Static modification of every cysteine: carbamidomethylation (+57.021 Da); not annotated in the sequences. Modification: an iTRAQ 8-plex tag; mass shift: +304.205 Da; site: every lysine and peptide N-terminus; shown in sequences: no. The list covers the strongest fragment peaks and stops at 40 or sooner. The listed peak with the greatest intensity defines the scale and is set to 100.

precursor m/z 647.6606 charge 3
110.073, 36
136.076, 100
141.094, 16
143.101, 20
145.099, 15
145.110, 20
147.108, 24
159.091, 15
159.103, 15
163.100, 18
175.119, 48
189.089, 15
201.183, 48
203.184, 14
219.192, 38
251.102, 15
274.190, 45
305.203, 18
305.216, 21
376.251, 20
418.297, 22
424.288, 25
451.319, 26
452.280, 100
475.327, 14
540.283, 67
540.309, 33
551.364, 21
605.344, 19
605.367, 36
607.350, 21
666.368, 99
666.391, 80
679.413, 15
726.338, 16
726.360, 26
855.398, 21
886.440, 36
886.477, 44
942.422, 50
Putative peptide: FVDYGLSEADHEVR
Est. probability: 99%
Modified residues: only the fixed ones; Chemical formula: C79[13C]7H129N22[15N]O28; Calculated mass: 1939.9583 Da; Stretches of unproven order: V2-D3, Y4-G5, A9-D10, H11-E12
Fragment assignments: 110.073 H immonium, 136.076 Y immonium, 175.119 y1, 274.190 y2, 424.288 a1, 452.280 b1, 540.283 y4, 666.368 b3, 726.360 y6, 855.398 y7, 886.477 b5, 942.422 y8

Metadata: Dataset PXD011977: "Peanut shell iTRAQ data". Taxonomy: Arachis hypogaea. Sample details: run type: fraction series; material: shell; extract: high-pH reversed-phase peptide fraction; itraq channels: mixed treatment conditions. Digestion enzyme: trypsin. Instrument = TripleTOF 5600.